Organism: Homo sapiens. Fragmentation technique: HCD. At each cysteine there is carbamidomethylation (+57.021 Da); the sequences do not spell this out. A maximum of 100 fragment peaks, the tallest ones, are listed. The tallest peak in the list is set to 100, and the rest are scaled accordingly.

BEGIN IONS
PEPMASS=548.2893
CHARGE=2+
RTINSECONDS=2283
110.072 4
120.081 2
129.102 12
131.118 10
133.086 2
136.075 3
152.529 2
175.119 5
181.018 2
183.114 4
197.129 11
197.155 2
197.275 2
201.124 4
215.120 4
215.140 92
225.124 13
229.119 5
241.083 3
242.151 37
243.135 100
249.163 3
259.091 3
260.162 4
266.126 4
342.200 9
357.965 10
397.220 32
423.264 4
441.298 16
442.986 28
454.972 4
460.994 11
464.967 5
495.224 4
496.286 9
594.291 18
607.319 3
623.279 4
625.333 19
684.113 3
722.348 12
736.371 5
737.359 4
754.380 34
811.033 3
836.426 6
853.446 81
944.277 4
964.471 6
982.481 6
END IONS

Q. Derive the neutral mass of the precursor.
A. 1094.564 Da, found by subtracting 1.00728 from the m/z and multiplying the difference by 2.

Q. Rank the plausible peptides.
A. LQ(deam)VEEVHQL (confidence 0.99)

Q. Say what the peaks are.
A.
110.072  Imm-H
201.124  int(Q(deam)V-CO)
215.140  a2
225.124  b2-H2O
229.119  int(Q(deam)V)
241.083  int(EE-H2O)
242.151  y2-H2O
243.135  b2
259.091  int(EE)
260.162  y2
266.126  int(HQ)
342.200  b3
397.220  y3
495.224  int(EEVH)
496.286  y4
607.319  y5-H2O
625.333  y5
736.371  y6-H2O
737.359  y6-NH3
754.380  y6
836.426  b7
853.446  y7
964.471  b8
982.481  y8

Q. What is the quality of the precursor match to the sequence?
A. Using the theoretical m/z of 548.2877, one obtains an error of +3.0 ppm.